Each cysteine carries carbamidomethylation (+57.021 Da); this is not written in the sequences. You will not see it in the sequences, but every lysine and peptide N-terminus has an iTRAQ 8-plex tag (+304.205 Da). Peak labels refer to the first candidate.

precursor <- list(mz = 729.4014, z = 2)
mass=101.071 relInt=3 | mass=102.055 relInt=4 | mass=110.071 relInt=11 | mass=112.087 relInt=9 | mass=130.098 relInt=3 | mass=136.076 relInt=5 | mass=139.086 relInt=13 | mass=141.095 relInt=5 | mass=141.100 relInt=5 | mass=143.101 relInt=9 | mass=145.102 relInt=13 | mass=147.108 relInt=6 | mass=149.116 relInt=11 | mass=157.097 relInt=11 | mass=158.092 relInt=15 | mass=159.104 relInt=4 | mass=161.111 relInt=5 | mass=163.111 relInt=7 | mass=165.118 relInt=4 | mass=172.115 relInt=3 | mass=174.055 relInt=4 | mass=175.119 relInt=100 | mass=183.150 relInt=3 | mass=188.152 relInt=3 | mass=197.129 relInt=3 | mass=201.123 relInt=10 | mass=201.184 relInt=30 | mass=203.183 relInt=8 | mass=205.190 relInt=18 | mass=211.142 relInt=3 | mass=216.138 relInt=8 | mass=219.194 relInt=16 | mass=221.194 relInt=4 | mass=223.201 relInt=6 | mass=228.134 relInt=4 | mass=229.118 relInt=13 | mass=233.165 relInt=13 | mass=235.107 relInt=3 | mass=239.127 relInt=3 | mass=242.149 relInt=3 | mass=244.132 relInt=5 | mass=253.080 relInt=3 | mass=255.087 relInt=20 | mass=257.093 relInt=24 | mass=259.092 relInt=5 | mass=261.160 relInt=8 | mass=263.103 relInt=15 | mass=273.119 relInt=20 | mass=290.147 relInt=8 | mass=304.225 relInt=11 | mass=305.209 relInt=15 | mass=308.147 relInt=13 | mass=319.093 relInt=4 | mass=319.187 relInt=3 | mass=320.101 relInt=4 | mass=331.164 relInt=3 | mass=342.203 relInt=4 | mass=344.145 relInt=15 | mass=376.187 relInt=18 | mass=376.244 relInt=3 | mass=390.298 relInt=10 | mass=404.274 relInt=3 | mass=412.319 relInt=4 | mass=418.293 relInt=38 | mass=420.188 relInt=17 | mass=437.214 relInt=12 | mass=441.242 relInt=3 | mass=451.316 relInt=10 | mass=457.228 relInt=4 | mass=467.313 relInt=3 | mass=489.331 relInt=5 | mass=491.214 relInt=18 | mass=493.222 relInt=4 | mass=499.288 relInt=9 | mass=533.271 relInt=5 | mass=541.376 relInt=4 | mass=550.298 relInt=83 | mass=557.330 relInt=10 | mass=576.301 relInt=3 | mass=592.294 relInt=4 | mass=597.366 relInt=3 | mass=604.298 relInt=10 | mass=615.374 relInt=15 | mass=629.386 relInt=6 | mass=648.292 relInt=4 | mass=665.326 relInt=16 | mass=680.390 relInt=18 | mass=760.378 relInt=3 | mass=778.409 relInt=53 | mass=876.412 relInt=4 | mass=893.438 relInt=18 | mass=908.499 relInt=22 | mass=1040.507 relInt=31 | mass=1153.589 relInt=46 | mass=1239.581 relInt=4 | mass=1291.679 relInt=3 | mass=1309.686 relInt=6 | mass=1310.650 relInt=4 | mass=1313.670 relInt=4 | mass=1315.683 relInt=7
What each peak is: 175.119 (y1); 550.298 (y4); 778.409 (y6); 418.293 (b1); 1040.507 (y8); 908.499 (b5); 273.119 (y2-17); 491.214 (int FN[Deamidated]LD); 376.187 (int FN[Deamidated]L); 680.390 (b3); 893.438 (y7); 420.188 (y3-17); 665.326 (y5); 263.103 (int FN[Deamidated]); 344.145 (int N[Deamidated]LD); 158.092 (y1-17); 229.118 (int N[Deamidated]L); 233.165 (int LF-28); 437.214 (y3); 201.123 (int N[Deamidated]L-28); 390.298 (a1); 112.087 (Imm-R-17); 261.160 (int LF); 290.147 (y2); 533.271 (y4-17); 342.203 (int LDL); 457.228 (int N[Deamidated]LDL); 648.292 (y5-17); 876.412 (y7-17); 235.107 (int FN[Deamidated]-28)
Rank 1: IFN[Deamidated]LDLFDR (99%)
Mods: deamidation on N3
Chemical formula: C61[13C]7H104N15[15N]O19
Theoretical neutral mass: 1456.7869 Da
Mass error: +0.9 ppm
Explained intensity: 54%
Backbone bonds with an ion: 8 of 8
Source protein: Uncharacterized protein (PHATR_46917, B5Y470)
Protein positions: 38-46
Species: Phaeodactylum tricornutum
Measured neutral mass: 1456.788 Da

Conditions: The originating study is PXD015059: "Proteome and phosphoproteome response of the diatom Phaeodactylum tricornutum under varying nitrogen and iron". The sample comes from Phaeodactylum tricornutum. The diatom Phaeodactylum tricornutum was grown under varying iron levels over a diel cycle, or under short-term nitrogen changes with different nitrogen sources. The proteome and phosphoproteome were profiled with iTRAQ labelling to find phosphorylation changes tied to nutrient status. Recorded for this sample: material: cells. Protein digestion was performed with trypsin. The mass spectrometer used for acquisition was LTQ Orbitrap Velos.